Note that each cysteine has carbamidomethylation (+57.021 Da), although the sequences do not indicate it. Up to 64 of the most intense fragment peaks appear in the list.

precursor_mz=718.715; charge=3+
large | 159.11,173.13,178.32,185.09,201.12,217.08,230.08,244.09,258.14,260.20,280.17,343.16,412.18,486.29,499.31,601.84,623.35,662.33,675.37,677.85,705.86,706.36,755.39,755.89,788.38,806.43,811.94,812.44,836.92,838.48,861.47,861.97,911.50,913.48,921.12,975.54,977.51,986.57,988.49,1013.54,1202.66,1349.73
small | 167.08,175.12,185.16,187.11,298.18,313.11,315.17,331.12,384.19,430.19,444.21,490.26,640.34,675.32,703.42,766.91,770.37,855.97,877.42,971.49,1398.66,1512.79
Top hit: SLGADVVYFGGLHPEAGPLVR (50%); SIGADVVYFGGLHPEAGPLVR (50%)
Observed mass: 2153.123 Da
Ion assignments under the best match: 175.12 y1 | 838.48 y8 | 975.54 y9 | 1202.66 y12 | 601.84 y12^2 | 1349.73 y13 | 675.37 y13^2 | 1512.79 y14 | 806.43 y15^2 | 855.97 y16^2 | 913.48 y17^2 | 977.51 y19^2 | 201.12 b2 | 258.14 b3 | 444.21 b5 | 173.13 a2 | 244.09 int(GAD) | 343.16 int(GADV)

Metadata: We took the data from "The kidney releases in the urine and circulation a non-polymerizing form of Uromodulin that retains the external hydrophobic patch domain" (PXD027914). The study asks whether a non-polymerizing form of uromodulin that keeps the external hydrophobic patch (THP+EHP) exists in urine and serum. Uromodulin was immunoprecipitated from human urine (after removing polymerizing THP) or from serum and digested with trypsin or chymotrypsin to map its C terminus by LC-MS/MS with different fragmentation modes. Conditions of this sample: organism: Homo sapiens; method: Orbitrap Fusion Lumos, trypsin digest, EThcD. Protease: trypsin. The spectra were recorded with HCD fragmentation.